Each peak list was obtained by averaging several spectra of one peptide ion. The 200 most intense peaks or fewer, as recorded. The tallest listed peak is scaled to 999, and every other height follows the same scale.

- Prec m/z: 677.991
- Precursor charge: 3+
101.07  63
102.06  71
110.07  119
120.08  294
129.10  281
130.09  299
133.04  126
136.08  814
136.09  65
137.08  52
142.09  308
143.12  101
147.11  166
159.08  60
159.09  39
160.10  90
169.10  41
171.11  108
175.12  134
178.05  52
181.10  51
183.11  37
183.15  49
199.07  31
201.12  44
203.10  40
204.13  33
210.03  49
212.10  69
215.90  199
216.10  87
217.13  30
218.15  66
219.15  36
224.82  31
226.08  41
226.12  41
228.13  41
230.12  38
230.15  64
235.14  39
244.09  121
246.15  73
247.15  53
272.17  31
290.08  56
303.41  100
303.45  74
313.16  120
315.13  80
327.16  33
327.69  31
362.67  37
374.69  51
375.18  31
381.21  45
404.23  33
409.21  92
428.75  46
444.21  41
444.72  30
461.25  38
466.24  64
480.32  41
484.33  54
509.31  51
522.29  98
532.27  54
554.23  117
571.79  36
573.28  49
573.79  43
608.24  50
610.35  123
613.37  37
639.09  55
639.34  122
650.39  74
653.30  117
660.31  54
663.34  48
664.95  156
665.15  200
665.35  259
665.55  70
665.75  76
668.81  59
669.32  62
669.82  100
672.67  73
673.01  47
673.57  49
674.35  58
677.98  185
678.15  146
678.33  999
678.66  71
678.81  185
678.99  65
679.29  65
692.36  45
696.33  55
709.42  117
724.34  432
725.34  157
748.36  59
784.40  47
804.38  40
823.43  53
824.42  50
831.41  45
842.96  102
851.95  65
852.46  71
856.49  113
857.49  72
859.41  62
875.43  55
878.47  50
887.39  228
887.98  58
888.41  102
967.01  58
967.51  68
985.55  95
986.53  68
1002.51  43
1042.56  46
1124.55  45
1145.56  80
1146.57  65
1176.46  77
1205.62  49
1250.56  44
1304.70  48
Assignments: Imm-E 102.06; Imm-F 120.08; y(1)-H2O+ 129.10; y(1)-NH3+ 130.09; Imm-C(cam) 133.04; Imm-Y 136.08; Imm-Y iso1 137.08; y(1)+ 147.11; y(2)-NH3+ 201.12; y(2)+ 218.15; b(6)++ 327.16; b(7)++ 362.67; y(3)+ 381.21; y(7)++ 428.75; b(8)++ 444.21; y(4)+ 509.31; b(5)+ 554.23; y(9)++ 573.28; y(9)++ iso1 573.79; y(5)+ 610.35; b(6)+ 653.30; a(7)+ 696.33; y(6)+ 709.42; b(7)+ 724.34; b(7)+ iso1 725.34; y(7)+ 856.49; y(7)+ iso1 857.49; a(8)+ 859.41; b(8)+ 887.39; y(8)+ 985.55; y(9)+ 1145.56; y(9)+ iso1 1146.57; b(10)+ 1176.46
Proposed sequence: E[Glu->pyro-Glu]GRNDVAYC[Carbamidomethyl]EFVTKYAK
Confidence in the match: 0.99
Chemical formula: C90H134N24O28S | Monoisotopic mass: 2030.9520 Da | Explained intensity: 35% | Backbone bonds with an ion: 12 of 16

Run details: This one is from Escherichia coli. Which fragmentation method? HCD.